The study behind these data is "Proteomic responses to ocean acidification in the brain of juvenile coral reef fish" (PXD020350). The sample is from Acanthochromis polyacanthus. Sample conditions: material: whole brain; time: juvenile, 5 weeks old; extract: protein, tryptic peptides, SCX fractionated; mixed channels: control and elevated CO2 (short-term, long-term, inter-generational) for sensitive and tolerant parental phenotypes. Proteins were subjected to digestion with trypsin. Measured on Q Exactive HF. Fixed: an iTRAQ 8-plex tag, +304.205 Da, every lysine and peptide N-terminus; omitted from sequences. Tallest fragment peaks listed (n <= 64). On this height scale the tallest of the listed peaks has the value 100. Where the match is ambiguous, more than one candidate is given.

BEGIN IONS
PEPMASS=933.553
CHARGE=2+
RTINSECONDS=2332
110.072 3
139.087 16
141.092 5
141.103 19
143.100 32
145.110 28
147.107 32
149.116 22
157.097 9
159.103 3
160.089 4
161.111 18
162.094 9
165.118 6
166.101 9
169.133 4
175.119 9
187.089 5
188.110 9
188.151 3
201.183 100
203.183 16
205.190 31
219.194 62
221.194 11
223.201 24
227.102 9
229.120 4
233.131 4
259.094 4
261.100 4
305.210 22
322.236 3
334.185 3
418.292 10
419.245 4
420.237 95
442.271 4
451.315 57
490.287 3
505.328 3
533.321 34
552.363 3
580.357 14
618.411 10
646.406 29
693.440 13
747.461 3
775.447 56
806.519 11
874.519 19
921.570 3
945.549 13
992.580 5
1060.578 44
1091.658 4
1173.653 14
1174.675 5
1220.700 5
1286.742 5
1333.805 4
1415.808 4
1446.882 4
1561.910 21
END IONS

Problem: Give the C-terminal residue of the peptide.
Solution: K, that is, lysine.

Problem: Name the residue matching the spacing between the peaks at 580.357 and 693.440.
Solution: The residue mass of leucine or isoleucine (L/I) is 113.084, which matches the gap of 113.083.

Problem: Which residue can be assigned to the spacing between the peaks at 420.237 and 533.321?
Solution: Observed difference: 113.084. Matching residue: leucine or isoleucine (L/I). Residue mass: 113.084.

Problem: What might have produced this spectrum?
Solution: DLLEVADILEK - confident, 99%

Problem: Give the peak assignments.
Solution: [(420.237, "b1"), (451.315, "y1"), (775.447, "b4"), (1060.578, "b7"), (533.321, "b2"), (646.406, "b3"), (305.210, "cleaved tag"), (874.519, "b5"), (580.357, "y2"), (1173.653, "b8"), (693.440, "y3"), (945.549, "b6"), (806.519, "y4"), (618.411, "a3"), (992.580, "y6"), (1220.700, "y8"), (1286.742, "b9"), (1091.658, "y7"), (1446.882, "y10"), (505.328, "a2")]

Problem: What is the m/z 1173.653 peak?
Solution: The ion b8 accounts for m/z 1173.653: the first 8 residues (DLLEVADI), charge 1+.

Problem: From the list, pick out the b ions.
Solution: b1, b2, b3, b4, b5, b6, b7, b8 and b9.